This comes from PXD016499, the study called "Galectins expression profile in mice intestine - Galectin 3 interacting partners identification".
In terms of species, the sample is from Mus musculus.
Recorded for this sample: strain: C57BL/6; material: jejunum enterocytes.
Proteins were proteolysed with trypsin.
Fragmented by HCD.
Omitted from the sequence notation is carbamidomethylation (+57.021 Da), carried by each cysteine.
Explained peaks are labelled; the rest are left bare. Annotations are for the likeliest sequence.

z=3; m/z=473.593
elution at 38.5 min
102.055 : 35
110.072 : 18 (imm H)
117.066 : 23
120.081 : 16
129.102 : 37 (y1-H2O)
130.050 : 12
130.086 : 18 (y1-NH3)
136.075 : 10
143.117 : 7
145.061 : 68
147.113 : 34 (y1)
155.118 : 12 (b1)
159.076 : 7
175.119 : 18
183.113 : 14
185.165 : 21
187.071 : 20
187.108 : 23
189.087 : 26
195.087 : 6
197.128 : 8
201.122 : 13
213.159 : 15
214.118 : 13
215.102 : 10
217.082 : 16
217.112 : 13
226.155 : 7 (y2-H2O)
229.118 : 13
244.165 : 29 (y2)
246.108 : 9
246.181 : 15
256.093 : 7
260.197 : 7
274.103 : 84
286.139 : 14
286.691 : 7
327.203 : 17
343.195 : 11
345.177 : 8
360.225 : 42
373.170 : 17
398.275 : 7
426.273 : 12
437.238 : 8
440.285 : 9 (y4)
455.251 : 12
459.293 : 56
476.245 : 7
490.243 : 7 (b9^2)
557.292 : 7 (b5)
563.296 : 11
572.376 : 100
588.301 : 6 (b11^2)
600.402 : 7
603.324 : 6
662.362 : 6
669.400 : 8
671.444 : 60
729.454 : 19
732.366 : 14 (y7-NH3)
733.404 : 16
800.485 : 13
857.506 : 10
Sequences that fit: {"(+26.02)-KISSDLDGHPVPK": 0.30}
Observed mass: 1417.757 Da